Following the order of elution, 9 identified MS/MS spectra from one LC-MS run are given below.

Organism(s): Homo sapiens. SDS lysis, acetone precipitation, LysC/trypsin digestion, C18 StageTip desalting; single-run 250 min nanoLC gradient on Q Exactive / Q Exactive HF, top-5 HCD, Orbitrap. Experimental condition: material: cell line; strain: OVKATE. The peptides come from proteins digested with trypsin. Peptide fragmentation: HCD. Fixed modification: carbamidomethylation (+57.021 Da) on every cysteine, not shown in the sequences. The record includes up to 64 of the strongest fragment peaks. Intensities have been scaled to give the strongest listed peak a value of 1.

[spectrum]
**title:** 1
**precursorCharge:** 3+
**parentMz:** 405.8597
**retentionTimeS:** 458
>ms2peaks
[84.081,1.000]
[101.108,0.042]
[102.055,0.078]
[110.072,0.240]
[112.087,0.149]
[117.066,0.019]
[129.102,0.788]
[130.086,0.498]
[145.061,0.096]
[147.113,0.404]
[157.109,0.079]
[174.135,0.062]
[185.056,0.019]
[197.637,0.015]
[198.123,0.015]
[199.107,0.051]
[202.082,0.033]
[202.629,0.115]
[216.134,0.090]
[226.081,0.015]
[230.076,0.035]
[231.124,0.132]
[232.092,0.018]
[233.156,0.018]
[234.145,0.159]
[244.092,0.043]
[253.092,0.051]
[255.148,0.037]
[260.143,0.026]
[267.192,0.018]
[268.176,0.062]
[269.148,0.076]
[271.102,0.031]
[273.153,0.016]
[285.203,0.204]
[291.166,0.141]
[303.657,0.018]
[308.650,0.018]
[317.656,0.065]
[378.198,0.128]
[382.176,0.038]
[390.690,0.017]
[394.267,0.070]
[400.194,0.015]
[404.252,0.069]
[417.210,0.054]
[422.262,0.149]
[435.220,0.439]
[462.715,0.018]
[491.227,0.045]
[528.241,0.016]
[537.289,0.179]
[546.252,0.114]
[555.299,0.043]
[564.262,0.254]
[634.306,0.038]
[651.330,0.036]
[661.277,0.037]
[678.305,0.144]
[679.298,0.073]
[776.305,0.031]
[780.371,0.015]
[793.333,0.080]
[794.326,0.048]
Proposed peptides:
1. RKHDNEGSGSK picked at isotope +1 [very likely]
Calculated mass: 1213.5800 Da
Order taken from the database: R1-K2
Matched peaks:
84.081 → immonium K-NH3
101.108 → immonium K
102.055 → immonium E
110.072 → immonium H
112.087 → immonium R-NH3
117.066 → internal GS-CO
129.102 → y1-H2O
130.086 → y1-NH3
145.061 → internal GS
147.113 → y1
202.082 → internal GSG
202.629 → b3-H2O^2
216.134 → y2-H2O
226.081 → internal NE-H2O
230.076 → internal DN
232.092 → internal SGS
234.145 → y2
244.092 → internal NE
253.092 → internal HD
260.143 → b4-H2O^2
267.192 → b2-H2O
268.176 → b2-NH3
269.148 → b4^2
273.153 → y3-H2O
285.203 → b2
291.166 → y3
317.656 → b5-NH3^2
378.198 → y4
382.176 → b6-NH3^2
390.690 → b6^2
394.267 → a3
404.252 → b3-H2O
417.210 → y5-H2O
422.262 → b3
435.220 → y5
462.715 → b8^2
491.227 → b9^2
537.289 → b4
546.252 → y6-H2O
564.262 → y6
634.306 → b5-NH3
651.330 → b5
661.277 → y7-NH3
678.305 → y7
776.305 → y8-NH3
780.371 → b6
793.333 → y8

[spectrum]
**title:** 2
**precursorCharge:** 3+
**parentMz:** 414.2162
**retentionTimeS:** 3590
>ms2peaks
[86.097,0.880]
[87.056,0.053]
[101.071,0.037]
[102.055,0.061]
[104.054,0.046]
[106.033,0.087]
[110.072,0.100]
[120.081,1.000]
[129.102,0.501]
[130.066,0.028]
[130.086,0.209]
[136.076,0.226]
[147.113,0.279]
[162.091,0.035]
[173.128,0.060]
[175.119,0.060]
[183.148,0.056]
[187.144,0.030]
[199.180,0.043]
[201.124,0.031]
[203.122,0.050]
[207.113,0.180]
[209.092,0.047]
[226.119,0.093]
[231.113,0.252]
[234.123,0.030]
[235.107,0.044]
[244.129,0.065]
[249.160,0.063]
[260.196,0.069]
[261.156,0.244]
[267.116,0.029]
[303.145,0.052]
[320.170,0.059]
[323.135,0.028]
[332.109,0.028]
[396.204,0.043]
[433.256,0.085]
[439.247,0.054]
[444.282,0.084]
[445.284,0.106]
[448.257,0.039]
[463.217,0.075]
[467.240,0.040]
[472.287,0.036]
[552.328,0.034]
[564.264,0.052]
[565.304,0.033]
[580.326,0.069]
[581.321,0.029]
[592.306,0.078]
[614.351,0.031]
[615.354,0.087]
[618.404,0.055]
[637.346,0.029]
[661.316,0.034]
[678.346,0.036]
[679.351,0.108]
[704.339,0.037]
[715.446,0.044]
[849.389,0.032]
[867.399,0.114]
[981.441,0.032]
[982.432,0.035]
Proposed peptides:
1. LYRFPTSDNK [near certain]
Calculated mass: 1239.6248 Da
Order taken from the database: L1-R3, S7-D8
Matched peaks:
86.097 → immonium L/I
87.056 → immonium N
120.081 → immonium F
129.102 → y1-H2O
130.086 → y1-NH3
136.076 → immonium Y
147.113 → y1
244.129 → y2-NH3
249.160 → a2
261.156 → y2
320.170 → internal YR
433.256 → b3
463.217 → y4
467.240 → internal YRF
552.328 → a4
564.264 → y5
580.326 → b4
661.316 → y6

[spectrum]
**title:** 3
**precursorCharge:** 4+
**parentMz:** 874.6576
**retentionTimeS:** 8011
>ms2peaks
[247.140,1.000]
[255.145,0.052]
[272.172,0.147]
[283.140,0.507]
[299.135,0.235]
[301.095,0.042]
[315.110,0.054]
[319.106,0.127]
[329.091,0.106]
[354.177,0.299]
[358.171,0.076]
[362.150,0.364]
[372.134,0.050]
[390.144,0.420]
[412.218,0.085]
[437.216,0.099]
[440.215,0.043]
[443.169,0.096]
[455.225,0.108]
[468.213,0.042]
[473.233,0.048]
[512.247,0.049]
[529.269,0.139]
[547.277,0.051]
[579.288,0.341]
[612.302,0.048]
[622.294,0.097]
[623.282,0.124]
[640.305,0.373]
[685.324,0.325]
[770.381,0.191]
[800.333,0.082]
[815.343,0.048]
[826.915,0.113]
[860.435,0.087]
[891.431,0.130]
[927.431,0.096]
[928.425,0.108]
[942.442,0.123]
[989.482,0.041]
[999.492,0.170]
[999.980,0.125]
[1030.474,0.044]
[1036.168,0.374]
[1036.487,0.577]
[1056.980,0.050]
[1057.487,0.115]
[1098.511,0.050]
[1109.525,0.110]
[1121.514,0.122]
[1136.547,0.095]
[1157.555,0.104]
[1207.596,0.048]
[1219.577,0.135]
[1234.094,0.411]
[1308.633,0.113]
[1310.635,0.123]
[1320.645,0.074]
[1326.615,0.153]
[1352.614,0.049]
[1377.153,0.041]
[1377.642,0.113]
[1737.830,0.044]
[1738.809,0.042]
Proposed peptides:
1. ASACPGQATGQPKEDSEELGLPDVNPMCQRPR [very likely]
Calculated mass: 3494.5977 Da
Order taken from the database: A1-C4, P5-A8, G10-Q11, P12-K13, S16-E17, G20-L21, P22-D23, N25-P26, M27-R30, P31-R32
Matched peaks:
255.145 → y2-NH3
272.172 → y2
283.140 → y6^3
301.095 → internal SAC-H2O
315.110 → internal CPG
319.106 → internal SAC
354.177 → internal PGQA
358.171 → internal GQAT
362.150 → a4
372.134 → b4-H2O
390.144 → b4
443.169 → internal CPGQ
455.225 → internal PGQAT
512.247 → internal PGQATG
579.288 → y9^2
685.324 → y11^2
770.381 → y13^2
826.915 → y14^2
891.431 → y15^2
927.431 → y7-NH3
999.492 → y17^2
1036.168 → y28^3
1056.980 → y18^2
1057.487 → y18^2 M+1
1121.514 → y19^2
1157.555 → y9
1219.577 → b24^2
1234.094 → y21^2
1326.615 → y23^2
1352.614 → y11-NH3
1377.153 → y24^2

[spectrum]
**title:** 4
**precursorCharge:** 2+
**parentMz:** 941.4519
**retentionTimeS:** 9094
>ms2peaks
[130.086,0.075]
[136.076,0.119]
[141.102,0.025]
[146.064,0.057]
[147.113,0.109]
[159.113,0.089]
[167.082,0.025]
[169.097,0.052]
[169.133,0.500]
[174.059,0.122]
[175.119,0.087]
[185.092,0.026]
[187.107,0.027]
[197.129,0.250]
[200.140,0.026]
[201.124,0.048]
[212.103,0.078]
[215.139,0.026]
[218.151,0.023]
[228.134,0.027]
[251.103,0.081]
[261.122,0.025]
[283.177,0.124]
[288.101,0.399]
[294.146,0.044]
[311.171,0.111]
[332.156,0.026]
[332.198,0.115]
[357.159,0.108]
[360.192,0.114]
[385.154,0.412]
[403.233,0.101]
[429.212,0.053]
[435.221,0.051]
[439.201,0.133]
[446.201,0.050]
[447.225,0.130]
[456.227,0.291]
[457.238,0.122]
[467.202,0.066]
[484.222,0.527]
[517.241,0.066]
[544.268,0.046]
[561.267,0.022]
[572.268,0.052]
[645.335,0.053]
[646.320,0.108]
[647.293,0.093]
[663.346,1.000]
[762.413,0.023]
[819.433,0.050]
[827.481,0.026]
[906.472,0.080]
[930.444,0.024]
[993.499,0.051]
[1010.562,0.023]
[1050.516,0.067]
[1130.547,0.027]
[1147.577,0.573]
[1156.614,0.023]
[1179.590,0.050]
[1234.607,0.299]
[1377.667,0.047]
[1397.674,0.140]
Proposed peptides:
1. (carb)-MNPVYSPGSSGVPYANAK [very likely]
Calculated mass: 1880.8727 Da
Order taken from the database: M1-V4, P13-Y14
Matched peaks:
130.086 → y1-NH3
136.076 → immonium Y
147.113 → y1
200.140 → y2-H2O
201.124 → y2-NH3
218.151 → y2
311.171 → internal NPV
332.198 → y3
360.192 → internal PVY
403.233 → y4
446.201 → internal PYAN
447.225 → internal PVYS
467.202 → b4-H2O
517.241 → internal PYANA
646.320 → y6-NH3
663.346 → y6
762.413 → y7
819.433 → y8
906.472 → y9
993.499 → y10
1050.516 → y11
1130.547 → y12-NH3
1147.577 → y12
1234.607 → y13
1397.674 → y14

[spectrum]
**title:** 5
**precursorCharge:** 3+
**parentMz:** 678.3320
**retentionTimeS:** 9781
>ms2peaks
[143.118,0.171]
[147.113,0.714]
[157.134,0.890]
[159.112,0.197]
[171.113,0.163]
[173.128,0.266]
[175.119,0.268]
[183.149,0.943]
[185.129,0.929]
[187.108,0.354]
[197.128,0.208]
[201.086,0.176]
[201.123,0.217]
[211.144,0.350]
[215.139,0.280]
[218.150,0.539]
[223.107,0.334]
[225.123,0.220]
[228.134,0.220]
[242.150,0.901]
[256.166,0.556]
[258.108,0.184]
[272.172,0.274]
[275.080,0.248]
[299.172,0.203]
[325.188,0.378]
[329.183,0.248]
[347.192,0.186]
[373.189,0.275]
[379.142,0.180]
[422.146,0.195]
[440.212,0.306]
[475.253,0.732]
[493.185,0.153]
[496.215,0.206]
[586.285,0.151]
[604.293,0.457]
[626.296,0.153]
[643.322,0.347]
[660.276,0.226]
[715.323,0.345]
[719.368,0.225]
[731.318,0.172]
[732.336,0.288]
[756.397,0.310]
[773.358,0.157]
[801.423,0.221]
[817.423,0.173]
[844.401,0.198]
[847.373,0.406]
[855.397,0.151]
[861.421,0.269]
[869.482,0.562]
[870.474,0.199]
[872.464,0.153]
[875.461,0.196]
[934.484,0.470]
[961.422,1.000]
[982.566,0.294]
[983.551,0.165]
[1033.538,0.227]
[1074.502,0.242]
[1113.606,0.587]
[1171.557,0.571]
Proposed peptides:
1. ALALNCFAPINDQEGAEAK picked at isotope +1 [very likely]
Calculated mass: 2030.9731 Da
Order taken from the database: A1-L2, L4-C6, F7-A8, D12-Q13, G15-A16
Matched peaks:
147.113 → y1
157.134 → a2
183.149 → internal PI-CO
185.129 → b2
201.086 → internal AE
201.123 → y2-NH3
211.144 → internal PI
218.150 → y2
228.134 → internal LN
256.166 → b3
258.108 → internal QE
275.080 → internal NC
299.172 → internal ALN
325.188 → internal PIN
329.183 → y3-H2O
347.192 → y3
379.142 → internal CFA
422.146 → internal NCF
440.212 → internal PIND
475.253 → y5
493.185 → internal NCFA
586.285 → y11^2
604.293 → y6
626.296 → b6-NH3
643.322 → b6
715.323 → y7-NH3
773.358 → b7-NH3
844.401 → b8-NH3
847.373 → y8
861.421 → b8
961.422 → y9
1074.502 → y10
1171.557 → y11

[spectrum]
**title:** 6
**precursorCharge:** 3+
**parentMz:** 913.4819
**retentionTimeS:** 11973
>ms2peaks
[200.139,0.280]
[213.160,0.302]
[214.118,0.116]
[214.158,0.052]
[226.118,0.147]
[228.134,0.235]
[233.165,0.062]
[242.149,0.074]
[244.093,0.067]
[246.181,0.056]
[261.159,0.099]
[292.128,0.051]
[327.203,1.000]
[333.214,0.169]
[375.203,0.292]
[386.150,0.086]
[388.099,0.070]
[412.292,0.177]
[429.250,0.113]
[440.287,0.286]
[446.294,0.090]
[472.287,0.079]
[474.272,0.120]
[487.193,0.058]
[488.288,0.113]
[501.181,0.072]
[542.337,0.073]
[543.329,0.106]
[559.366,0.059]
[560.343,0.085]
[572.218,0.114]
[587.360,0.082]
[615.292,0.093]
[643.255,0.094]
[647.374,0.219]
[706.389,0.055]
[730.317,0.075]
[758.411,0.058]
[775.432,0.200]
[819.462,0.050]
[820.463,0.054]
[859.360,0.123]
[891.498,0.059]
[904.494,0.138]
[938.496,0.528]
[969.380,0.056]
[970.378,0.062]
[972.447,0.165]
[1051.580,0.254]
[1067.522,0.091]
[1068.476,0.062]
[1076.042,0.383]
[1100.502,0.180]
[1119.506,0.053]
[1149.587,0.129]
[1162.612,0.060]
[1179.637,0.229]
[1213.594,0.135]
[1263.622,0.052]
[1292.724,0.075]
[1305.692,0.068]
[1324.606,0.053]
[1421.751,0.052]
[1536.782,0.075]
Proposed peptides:
1. IVNLFPQCTKDEIQIYQSNLSVK picked at isotope +1 [very likely]
Calculated mass: 2736.4157 Da
Order taken from the database: I1-V2, P6-K10, D11-E12, V22-K23
Matched peaks:
200.139 → internal NL-CO
213.160 → b2
214.118 → internal VN
226.118 → internal PQ
228.134 → internal NL
233.165 → internal LF-CO
242.149 → internal IQ
246.181 → y2
261.159 → internal LF
292.128 → internal YQ
327.203 → b3
333.214 → y3
375.203 → internal NLF
386.150 → internal PQC
412.292 → a4
440.287 → b4
446.294 → y4
474.272 → internal VNLF
560.343 → y5
587.360 → b5
615.292 → internal PQCTK
647.374 → y6
730.317 → internal PQCTKD
758.411 → y7-NH3
775.432 → y7
938.496 → y8
1051.580 → y9
1067.522 → y18-NH3^2
1076.042 → y18^2
1162.612 → y10-NH3
1179.637 → y10
1292.724 → y11
1536.782 → y13

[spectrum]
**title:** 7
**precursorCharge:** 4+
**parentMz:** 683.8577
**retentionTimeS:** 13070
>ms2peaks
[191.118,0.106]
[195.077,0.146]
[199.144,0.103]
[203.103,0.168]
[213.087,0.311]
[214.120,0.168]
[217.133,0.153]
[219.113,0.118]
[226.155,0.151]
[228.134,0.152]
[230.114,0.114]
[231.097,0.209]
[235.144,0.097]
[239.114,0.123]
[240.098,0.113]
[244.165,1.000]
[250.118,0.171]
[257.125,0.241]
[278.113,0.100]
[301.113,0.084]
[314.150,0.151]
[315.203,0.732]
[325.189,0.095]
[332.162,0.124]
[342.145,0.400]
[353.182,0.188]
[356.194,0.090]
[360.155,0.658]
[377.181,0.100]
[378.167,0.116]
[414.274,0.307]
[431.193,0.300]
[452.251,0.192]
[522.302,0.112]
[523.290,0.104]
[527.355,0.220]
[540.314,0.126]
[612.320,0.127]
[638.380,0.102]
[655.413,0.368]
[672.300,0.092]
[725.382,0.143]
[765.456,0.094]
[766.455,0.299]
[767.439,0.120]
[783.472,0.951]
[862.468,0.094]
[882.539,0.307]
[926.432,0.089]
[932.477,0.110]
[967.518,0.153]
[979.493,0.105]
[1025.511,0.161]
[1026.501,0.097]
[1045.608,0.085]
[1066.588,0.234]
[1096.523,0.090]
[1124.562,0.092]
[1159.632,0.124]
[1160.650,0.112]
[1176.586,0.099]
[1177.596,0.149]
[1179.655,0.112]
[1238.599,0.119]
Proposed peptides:
1. ETFASTASQLHSNVVNYVQQIVAPK picked at isotope +1 [very likely]
Calculated mass: 2730.3977 Da
Order taken from the database: E1-T2, A4-N16, P24-K25
Matched peaks:
191.118 → internal FA-CO
199.144 → internal VV
203.103 → a2
213.087 → b2-H2O
214.120 → internal NV
219.113 → internal FA
226.155 → y2-H2O
228.134 → internal VQ
231.097 → b2
244.165 → y2
250.118 → internal NY-CO
257.125 → internal QQ
278.113 → internal NY
315.203 → y3
356.194 → internal VQQ
360.155 → b3-H2O
377.181 → internal VNY
378.167 → b3
414.274 → y4
431.193 → b4-H2O
527.355 → y5
638.380 → y6-NH3
655.413 → y6
783.472 → y7
882.539 → y8
1045.608 → y9

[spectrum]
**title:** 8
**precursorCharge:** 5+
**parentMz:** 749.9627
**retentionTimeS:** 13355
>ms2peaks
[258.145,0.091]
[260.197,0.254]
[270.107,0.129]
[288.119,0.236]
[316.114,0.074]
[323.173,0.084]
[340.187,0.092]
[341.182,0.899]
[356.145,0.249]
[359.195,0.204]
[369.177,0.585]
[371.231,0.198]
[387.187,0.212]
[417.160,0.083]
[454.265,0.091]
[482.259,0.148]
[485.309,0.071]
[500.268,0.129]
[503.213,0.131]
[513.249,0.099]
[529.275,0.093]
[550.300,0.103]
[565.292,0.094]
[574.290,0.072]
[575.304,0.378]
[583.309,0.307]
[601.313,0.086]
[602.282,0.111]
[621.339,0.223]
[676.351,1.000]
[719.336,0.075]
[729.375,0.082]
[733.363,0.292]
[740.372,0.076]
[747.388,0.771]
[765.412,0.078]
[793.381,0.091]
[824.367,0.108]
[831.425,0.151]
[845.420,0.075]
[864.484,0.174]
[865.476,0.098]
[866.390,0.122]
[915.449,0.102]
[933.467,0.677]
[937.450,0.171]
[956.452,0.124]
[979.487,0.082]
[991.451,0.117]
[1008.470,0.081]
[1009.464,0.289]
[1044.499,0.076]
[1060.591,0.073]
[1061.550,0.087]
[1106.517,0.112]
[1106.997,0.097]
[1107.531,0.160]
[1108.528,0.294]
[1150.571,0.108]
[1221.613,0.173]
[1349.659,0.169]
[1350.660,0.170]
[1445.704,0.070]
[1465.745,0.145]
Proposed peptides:
1. ETGVITPEEFVAAGDHLVHHCPTWQWATGEELK picked at isotope +1 [very likely]
Calculated mass: 3743.7678 Da
Order taken from the database: E1-G3, P7-E9, F10-C21, P22-Q25, G29-E31, L32-K33
Matched peaks:
258.145 → internal TGV
260.197 → y2
270.107 → b3-H2O
288.119 → b3
316.114 → internal GEE
356.145 → internal PEE
359.195 → a4
369.177 → b4-H2O
371.231 → y3-H2O
387.187 → b4
417.160 → internal TGEE
482.259 → b5-H2O
500.268 → b5
503.213 → internal PEEF
513.249 → internal PTWQ
575.304 → y5
583.309 → b6-H2O
601.313 → b6
602.282 → internal PEEFV
676.351 → y6
729.375 → y7-H2O
747.388 → y7
915.449 → y8-H2O
933.467 → y8
956.452 → b9
1044.499 → y9-NH3
1106.517 → y18-NH3^2
1445.704 → y12

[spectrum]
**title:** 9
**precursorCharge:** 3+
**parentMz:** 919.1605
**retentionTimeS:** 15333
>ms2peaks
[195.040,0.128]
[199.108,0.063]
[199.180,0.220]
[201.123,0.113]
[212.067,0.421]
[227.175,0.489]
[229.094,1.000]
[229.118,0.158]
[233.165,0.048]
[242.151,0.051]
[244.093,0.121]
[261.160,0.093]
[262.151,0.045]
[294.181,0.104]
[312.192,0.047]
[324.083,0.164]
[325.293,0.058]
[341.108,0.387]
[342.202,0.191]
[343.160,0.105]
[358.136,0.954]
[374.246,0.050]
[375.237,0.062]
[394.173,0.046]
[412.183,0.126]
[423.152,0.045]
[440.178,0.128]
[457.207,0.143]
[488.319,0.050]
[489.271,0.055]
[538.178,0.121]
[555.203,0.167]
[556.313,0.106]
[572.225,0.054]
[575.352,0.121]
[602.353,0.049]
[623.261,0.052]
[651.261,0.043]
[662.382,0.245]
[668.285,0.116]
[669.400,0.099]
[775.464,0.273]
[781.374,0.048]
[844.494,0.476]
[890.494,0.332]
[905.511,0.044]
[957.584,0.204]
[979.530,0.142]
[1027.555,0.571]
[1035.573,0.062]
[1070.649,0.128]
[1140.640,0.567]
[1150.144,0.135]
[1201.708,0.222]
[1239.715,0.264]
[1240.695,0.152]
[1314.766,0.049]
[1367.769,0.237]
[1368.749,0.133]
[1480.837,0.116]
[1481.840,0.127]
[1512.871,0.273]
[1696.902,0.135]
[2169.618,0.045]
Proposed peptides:
1. NNEVDLLFLSELQVLHDISSLLSR picked at isotope +1 [very likely]
Calculated mass: 2753.4600 Da
Order taken from the database: L7-F8, S10-E11, S23-R24
Matched peaks:
199.180 → internal LL-CO
201.123 → internal LS
212.067 → b2-NH3
227.175 → internal LL
229.094 → b2
229.118 → internal EV
233.165 → internal LF-CO
242.151 → internal LQ
244.093 → internal NE
261.160 → internal LF
262.151 → y2
341.108 → b3-NH3
342.202 → internal DLL
343.160 → internal NEV
358.136 → b3
374.246 → internal LLF
375.237 → y3
440.178 → b4-NH3
457.207 → b4
488.319 → y4
489.271 → internal DLLF
555.203 → b5-NH3
572.225 → b5
575.352 → y5
662.382 → y6
668.285 → b6-NH3
775.464 → y7
781.374 → b7-NH3
890.494 → y8
905.511 → y16^2
1027.555 → y9
1035.573 → y18^2
1140.640 → y10
1239.715 → y11
1367.769 → y12
1480.837 → y13
1481.840 → y13 M+1
1696.902 → y15